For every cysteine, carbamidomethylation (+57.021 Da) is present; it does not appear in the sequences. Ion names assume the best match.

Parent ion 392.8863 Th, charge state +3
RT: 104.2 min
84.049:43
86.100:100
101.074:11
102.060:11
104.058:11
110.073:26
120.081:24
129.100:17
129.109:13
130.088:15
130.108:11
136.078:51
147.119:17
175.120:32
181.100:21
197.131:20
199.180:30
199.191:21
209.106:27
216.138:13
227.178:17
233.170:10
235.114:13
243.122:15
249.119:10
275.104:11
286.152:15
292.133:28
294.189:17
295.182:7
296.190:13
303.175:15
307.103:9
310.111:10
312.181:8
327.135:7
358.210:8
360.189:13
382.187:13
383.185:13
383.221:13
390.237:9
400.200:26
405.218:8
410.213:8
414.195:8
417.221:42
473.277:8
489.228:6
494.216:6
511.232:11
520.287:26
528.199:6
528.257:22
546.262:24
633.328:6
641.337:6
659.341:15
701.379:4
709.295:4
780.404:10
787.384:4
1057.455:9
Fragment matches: 136.078 (Y immonium) | 175.120 (y1) | 199.180 (a2) | 227.178 (b2) | 286.152 (y2-NH3) | 303.175 (y2) | 390.237 (b3) | 400.200 (y3-NH3) | 417.221 (y3) | 528.257 (y4-H2O) | 546.262 (y4) | 641.337 (y5-H2O) | 659.341 (y5)
Peptide call: LIYQLENQR, 99%
Molecular formula: C52H85N15O16
Monoisotopic mass: 1175.6299 Da
Precursor error: +6.1 ppm
Explained intensity: 29%
Bonds covered: 7 of 8
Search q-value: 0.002
Taxon: Helicobacter pylori

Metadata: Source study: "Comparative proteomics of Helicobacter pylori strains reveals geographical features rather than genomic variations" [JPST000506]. Digestion: trypsin.